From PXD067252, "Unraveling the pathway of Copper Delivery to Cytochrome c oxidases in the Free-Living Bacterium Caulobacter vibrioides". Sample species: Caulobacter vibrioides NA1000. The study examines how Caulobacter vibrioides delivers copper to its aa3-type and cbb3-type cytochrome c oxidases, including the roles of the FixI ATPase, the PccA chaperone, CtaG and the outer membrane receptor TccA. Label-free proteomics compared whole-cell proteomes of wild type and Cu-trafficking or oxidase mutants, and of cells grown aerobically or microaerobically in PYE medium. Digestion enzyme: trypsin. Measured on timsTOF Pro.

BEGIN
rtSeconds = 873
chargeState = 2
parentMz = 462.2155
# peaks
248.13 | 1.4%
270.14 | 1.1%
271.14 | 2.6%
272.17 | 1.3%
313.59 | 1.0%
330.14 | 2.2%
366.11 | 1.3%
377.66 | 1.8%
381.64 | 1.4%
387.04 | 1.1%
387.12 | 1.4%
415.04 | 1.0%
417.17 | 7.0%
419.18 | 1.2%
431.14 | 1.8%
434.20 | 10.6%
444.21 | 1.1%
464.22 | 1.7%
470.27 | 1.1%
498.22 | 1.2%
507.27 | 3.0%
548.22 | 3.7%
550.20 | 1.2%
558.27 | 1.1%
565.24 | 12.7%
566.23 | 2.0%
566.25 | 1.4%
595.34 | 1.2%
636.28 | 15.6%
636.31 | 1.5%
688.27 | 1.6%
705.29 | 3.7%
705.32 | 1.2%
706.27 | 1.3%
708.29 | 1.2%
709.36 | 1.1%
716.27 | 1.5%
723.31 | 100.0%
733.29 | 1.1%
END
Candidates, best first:
1) TVSAMSGDR, 99%
PTMs: none | Molecular formula: C35H62N12O15S | Calculated monoisotopic mass: 922.4178 Da | Mass error: -1.5 ppm | Share of listed intensity explained: 79% | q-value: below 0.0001 | Protein match: tRNA pseudouridine synthase B (truB, P58063) | Position in protein: 281-289 | Species: Caulobacter vibrioides
Identified fragments:
b3-18 270.14
y3-17 330.14
y4-17 417.17
y4 434.20
y5-17 548.22
y5 565.24
y6 636.28
y7-18 705.29
y7 723.31